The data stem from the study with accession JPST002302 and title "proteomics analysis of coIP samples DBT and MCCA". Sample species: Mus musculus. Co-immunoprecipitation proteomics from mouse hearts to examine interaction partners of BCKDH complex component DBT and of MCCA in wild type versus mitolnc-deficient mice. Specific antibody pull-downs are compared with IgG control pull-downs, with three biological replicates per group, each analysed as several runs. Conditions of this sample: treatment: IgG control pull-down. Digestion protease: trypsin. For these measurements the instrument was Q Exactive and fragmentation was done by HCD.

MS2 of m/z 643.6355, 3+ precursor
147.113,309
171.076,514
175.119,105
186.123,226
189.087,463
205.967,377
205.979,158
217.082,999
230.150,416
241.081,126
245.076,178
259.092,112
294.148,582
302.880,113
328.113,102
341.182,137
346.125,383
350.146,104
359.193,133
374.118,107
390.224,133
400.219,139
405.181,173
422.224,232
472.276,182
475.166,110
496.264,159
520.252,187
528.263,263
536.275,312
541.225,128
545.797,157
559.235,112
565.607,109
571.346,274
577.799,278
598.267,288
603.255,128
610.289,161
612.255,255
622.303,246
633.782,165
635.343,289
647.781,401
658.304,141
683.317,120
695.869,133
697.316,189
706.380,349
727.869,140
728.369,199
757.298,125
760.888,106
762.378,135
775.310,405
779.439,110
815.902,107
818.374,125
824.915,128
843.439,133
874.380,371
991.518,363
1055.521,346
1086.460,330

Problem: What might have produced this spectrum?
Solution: TDEEGKDVPDHAVLEM[+15.9949]K
How sure: very strong

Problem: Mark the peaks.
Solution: 217.082: b_2+; 294.148: y_2+; 189.087: a_2+; 230.150: y_2-CH4SO+; 775.310: b_7+; 647.781: b_12++; 346.125: b_3+; 874.380: b_8+; 991.518: y_9-CH4SO+; 706.380: y_6+; 1055.521: y_9+; 1086.460: b_10+; 536.275: y_4+; 147.113: y_1+; 635.343: y_5+; 577.799: y_10++; 571.346: y_5-CH4SO+; 528.263: y_9++; 622.303: parent-CH4SO+++; 422.224: y_7++; 186.123: int. GK; 728.369: y_13++ M+1; 697.316: b_13++; 520.252: int. PDHAV; 472.276: y_4-CH4SO+; 245.076: int. DE; 405.181: y_3-H2O+; 496.264: y_9-CH4SO++; 545.797: y_10-CH4SO++; 727.869: y_13++; 400.219: int. GKDV; 390.224: y_7-CH4SO++; 695.869: y_13-CH4SO++; 359.193: y_3-CH4SO+; 843.439: y_7+; 603.255: b_11-H2O++; 241.081: int. EE-H2O; 818.374: b_15++; 757.298: b_7-H2O+; 259.092: int. EE; 475.166: b_4+; 779.439: y_7-CH4SO+; 374.118: int. DEE; 350.146: int. PDH; 328.113: b_3-H2O+

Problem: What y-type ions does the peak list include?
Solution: y1, y2, y4, y5, y6, y7, y9, y10 and y13.

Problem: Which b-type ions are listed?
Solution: b2, b3, b4, b7, b8, b10, b12, b13 and b15.

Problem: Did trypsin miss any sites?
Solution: Missed after K6; count 1.

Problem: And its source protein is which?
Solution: Heterogeneous nuclear ribonucleoprotein U-like protein 1 (Hnrnpul1, Q8VDM6), residues 547 to 563.